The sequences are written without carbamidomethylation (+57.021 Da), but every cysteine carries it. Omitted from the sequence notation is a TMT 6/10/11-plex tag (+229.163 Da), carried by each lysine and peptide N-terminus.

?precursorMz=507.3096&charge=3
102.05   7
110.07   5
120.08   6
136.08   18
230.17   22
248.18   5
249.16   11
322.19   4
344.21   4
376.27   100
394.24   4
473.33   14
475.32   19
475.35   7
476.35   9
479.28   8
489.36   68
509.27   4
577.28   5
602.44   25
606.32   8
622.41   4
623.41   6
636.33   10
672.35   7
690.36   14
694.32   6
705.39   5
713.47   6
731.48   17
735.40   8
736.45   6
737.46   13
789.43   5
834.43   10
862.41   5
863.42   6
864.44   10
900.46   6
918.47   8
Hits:
#1 LYPDAEIIK, firm, 98%
PTMs: only the fixed ones
Molecular formula: C66[13C]8H120N12[15N]2O19
Calculated monoisotopic mass: 1518.9063 Da
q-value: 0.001
Order not fixed by the main ion series: L1-A5
Matched peaks:
376.27 → y1
489.36 → y2
602.44 → y3
731.48 → y4
789.43 → b5
918.47 → b6
713.47 → y4-H2O
900.46 → b6-H2O
102.05 → imm E
136.08 → imm Y
230.17 → whole tag

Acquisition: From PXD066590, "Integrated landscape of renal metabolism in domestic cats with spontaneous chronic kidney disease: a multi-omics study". The material is from Felis catus. Recorded for this sample: material: kidney cortex. Enzymatic digestion was performed using trypsin. Recorded on Orbitrap Fusion Lumos.